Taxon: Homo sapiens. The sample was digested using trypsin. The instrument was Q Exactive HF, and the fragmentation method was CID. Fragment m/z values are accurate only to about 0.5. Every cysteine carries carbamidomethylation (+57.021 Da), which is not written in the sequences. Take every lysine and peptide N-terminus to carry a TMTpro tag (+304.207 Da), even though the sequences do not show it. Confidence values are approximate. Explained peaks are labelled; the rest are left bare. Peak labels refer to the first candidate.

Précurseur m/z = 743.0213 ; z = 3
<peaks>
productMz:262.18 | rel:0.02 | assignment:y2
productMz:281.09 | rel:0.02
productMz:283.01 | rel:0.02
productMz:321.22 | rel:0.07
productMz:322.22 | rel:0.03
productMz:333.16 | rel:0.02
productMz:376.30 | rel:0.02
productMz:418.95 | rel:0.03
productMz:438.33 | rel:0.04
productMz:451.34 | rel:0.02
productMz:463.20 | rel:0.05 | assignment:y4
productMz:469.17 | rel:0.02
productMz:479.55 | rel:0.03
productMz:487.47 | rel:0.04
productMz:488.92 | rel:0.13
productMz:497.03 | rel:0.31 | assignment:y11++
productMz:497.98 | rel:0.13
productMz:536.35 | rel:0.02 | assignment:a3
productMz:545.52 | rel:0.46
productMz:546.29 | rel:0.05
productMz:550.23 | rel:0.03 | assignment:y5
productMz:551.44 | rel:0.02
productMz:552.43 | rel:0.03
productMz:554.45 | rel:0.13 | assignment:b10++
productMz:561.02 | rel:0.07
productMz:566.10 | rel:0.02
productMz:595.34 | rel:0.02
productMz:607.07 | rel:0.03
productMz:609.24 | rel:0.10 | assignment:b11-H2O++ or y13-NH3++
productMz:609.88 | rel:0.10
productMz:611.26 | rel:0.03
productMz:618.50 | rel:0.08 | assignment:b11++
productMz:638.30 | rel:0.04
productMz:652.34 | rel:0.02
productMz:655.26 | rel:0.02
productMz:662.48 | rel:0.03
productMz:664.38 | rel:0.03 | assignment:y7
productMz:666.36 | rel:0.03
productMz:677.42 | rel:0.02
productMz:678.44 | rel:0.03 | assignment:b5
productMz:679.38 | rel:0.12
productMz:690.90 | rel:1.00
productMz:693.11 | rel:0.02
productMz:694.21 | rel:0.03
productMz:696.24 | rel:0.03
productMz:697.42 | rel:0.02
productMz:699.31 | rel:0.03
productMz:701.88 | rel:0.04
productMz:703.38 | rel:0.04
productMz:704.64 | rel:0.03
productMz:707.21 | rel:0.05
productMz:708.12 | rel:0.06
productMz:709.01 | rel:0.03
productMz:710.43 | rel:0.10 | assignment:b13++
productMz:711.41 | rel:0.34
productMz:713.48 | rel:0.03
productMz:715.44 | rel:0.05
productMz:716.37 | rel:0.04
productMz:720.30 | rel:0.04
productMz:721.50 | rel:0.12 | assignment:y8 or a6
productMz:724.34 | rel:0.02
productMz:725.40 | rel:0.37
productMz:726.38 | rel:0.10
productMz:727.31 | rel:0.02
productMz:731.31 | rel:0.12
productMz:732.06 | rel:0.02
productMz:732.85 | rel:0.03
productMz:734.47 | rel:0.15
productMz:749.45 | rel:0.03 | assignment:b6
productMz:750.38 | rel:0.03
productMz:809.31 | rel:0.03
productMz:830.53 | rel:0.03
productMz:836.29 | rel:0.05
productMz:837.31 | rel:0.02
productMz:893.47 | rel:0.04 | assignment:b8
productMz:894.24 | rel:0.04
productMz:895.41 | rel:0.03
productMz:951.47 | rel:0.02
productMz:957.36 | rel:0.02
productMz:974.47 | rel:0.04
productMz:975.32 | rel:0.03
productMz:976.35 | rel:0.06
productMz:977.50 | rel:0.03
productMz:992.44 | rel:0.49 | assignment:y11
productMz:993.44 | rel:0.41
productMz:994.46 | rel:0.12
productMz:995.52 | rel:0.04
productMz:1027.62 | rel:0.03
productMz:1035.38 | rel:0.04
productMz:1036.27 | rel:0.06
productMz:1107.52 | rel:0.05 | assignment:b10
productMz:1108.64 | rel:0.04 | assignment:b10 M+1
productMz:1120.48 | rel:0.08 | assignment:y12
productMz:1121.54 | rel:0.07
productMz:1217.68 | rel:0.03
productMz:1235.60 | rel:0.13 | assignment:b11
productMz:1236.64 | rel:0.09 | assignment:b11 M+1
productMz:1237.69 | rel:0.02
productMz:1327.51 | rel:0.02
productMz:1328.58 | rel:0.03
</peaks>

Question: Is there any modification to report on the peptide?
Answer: No modification to report.

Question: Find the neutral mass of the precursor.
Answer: From (m/z − 1.00728) × 3 we get 2226.042 Da.

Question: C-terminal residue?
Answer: Arginine [R].

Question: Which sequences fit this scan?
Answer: DGSGGASGTLQPSSGGGSSNSR
Estimated probability: 99%

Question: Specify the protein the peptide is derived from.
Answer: Cyclin-dependent kinase 12 (CDK12, Q9NYV4), residues 12 to 33.

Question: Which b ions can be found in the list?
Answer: b5, b6, b8, b10, b11 and b13.

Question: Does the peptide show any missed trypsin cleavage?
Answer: Missed cleavages: none.

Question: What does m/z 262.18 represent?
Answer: Assignment for m/z 262.18: y2, i.e. the last 2 residues (SR), charge 1+.